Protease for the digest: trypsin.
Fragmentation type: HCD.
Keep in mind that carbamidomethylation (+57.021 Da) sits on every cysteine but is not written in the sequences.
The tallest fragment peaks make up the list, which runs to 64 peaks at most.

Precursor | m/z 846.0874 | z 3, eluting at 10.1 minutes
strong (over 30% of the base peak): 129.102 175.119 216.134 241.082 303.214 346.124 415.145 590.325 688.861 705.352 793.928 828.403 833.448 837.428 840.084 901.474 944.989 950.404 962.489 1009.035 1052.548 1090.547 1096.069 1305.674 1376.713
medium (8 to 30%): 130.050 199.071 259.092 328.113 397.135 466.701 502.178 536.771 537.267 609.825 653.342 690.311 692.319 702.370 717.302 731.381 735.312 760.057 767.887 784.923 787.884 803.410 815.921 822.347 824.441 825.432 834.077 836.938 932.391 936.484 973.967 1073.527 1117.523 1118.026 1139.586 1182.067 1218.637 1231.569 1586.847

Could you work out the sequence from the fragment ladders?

For the precursor at m/z 846.0874 in charge state 3+, the neutral mass is 2535.240 Da.

We read the y series from the C-terminus, starting from water plus a proton (19.018):
y1 175.119: +156.101 = R
y2 303.214: +128.095 = K
y? 590.325: +287.111 = tentatively T + W, order unknown
y? 705.352: +115.027 = D
y? 833.448: +128.096 = K
y? 962.489: +129.041 = E
y? 1090.547: +128.058 = Q
y? 1218.637: +128.090 = K
y? 1305.674: +87.037 = S
y? 1376.713: +71.039 = A
y? 1586.847: +210.134 = tentatively L/I + P, order unknown
Step from the final y ion to the whole peptide (MH+): 949.40 = a gap (residues unknown)

b ladder as read from the N-terminus, with a proton (1.007) as the base:
b1 130.050: +129.043 = tentatively E
b2 259.092: +129.042 = E
b3 346.124: +87.032 = S
b? 735.312: +389.188 = a gap (residues unknown)
b? 822.347: +87.035 = S
b? 950.404: +128.057 = Q
b? 1231.569: +281.165 = a gap (residues unknown)

What the steps support is [129.043]ES[389.188]SQ[210.134]ASKQEKD[287.111]KR; they leave the rest open.

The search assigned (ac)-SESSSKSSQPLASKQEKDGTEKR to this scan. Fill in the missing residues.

(ac)-S accounts for the 129.043 gap (calc. 129.043).
SSKS accounts for the 389.188 gap (calc. 389.191).
PL accounts for the 210.134 gap (calc. 210.137).
GTE accounts for the 287.111 gap (calc. 287.112).
Whole peptide: calculated 2535.241 Da, measured 2535.240.

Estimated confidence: 99%
Peak annotations: y1 175.12 | y2 303.21 | y5 590.33 | y6 705.35 | y7 833.45 | y8 962.49 | y9 1090.55 | y10 1218.64 | y10++ 609.83 | y11 1305.67 | y11++ 653.34 | y12 1376.71 | y12++ 688.86 | y14 1586.85 | y14++ 793.93 | y16++ 901.47 | y17++ 944.99 | y18++ 1009.04 | y19++ 1052.55 | y20++ 1096.07 | y21++ 1139.59 | y21+++ 760.06 | b1 130.05 | b2 259.09 | b3 346.12 | b7 735.31 | b8 822.35 | b9 950.40 | b12 1231.57 | b15++ 787.88 | b18++ 973.97 | b21++ 1117.52 | y9-NH3 1073.53 | y9-H2O++ 536.77 | y9-NH3++ 537.27 | y14-H2O++ 784.92 | y17-NH3++ 936.48 | b2-H2O 241.08 | b3-H2O 328.11 | b4-H2O 415.15 | b5-H2O 502.18 | b7-H2O 717.30 | b9-H2O 932.39 | b9-H2O++ 466.70 | precursor-H2O+++ 840.08 | internal SK 216.13 | b21++ isotope 1118.03